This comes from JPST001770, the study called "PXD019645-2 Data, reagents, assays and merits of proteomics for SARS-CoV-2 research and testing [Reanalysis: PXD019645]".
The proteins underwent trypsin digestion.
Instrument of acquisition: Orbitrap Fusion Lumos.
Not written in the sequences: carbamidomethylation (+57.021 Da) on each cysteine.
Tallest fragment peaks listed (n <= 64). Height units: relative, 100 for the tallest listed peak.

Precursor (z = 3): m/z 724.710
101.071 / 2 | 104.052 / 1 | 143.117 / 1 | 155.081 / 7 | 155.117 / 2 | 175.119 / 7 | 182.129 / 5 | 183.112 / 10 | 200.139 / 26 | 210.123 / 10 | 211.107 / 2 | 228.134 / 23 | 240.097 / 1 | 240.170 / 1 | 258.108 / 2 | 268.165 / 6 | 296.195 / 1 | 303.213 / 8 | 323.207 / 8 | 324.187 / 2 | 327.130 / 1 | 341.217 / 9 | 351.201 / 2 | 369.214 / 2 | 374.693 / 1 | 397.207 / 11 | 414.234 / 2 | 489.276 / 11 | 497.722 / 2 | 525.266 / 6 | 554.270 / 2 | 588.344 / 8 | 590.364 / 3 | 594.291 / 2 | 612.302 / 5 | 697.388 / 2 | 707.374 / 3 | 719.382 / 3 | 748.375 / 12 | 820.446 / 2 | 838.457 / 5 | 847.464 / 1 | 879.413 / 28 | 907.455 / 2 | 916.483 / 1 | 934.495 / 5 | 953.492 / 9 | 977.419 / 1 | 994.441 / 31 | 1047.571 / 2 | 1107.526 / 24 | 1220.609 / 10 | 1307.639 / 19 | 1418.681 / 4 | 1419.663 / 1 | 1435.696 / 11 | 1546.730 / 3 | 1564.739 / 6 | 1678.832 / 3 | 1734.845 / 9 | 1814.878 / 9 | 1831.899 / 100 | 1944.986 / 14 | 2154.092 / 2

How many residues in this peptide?
19 amino acid residues.

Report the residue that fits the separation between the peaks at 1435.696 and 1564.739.
It works out to 129.043, which fits glutamate (E) (residue mass 129.043).

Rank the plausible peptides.
QVIPGLEQSLLDMCVGEKR (high, 99%)

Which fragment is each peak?
y1 (175.12), y2 (303.21), y4 (489.28), y5 (588.34), y6 (748.38), y6²⁺ (374.69), y7 (879.41), y8 (994.44), y8²⁺ (497.72), y9 (1107.53), y9²⁺ (554.27), y10 (1220.61), y11 (1307.64), y12 (1435.70), y13 (1564.74), y15 (1734.85), y16 (1831.90), y17 (1944.99), b2 (228.13), b3 (341.22), y8-NH3 (977.42), y12-NH3 (1418.68), y13-H2O (1546.73), y16-NH3 (1814.88), y16-H2O²⁺ (907.46), b2-H2O (210.12), b2-NH3 (211.11), b3-H2O (323.21), b3-NH3 (324.19), b6-H2O (590.36), b8-H2O (847.46), b9-H2O (934.50), b10-H2O (1047.57), a1 (101.07), a2 (200.14), PG internal (155.08), EQ-H2O internal (240.10), EQ internal (258.11), IPG internal (268.17), PGLE internal (397.21), VGEK internal (414.23), PGLEQ internal (525.27), imm. M (104.05)

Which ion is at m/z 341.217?
The ion observed at m/z 341.217 is b3. It represents the first 3 residues (QVI), charge 1+.

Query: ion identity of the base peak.
The m/z 1831.899 peak is y16, meaning the last 16 residues (PGLEQSLLDMCVGEKR), charge 1+.